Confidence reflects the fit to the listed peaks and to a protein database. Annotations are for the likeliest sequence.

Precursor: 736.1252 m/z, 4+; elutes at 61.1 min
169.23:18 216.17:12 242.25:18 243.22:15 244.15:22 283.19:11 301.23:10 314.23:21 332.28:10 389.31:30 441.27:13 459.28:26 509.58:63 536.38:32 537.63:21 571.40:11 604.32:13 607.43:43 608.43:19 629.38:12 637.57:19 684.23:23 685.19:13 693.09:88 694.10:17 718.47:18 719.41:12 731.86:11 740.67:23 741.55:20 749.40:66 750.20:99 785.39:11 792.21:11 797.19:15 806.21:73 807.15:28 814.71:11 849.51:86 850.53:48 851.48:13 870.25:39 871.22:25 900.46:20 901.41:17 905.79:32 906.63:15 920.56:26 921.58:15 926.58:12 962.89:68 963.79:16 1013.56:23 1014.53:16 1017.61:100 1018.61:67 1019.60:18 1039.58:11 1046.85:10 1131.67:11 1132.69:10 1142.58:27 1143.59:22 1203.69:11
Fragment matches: y(10) at 1017.61 | b(13)++ at 693.09 | y(8) at 849.51 | b(15)++ at 806.21 | b(18)++ at 962.89 | y(10) isotope at 1018.61 | b(14)++ at 749.40 | y(10)++ at 509.58 | y(8) isotope at 850.53 | y(6) at 607.43 | b(16)++ at 870.25 | y(5) at 536.38 | b(17)++ at 905.79 | y(4) at 389.31 | y(9) at 920.56 | b(4) at 459.28 | b(14)-H2O++ at 740.67 | b(2) at 244.15 | y(3)-H2O at 314.23 | y(6) isotope at 608.43 | y(9) isotope at 921.58 | b(17)+++ at 604.32 | b(4)-H2O at 441.27 | a(2) at 216.17 | b(11)++ at 571.40 | p-H2O++++ at 731.86 | y(12) at 1203.69 | y(3) at 332.28
Top hit: KDQSPGKGTLEDQIIQAN[Deamidated]PALEAFGNAK
Probability correct: 20%
Other contenders: KDQSPGKGTLEDQIIQ[Deamidated]ANPALEAFGNAK (prob. 15%); KDQ[Deamidated]SPGKGTLEDQIIQANPALEAFGNAK (prob. 15%); KDQSPGKGTLEDQ[Deamidated]IIQANPALEAFGNAK (prob. 10%)
Neutral mass: 2940.472 Da

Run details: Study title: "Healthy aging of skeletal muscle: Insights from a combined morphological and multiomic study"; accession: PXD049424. Taxonomy: Homo sapiens. Digestion enzyme: trypsin. Fragmentation: HCD; instrument: Orbitrap Fusion Lumos. MS2 resolution: low (0.5 m/z tolerance).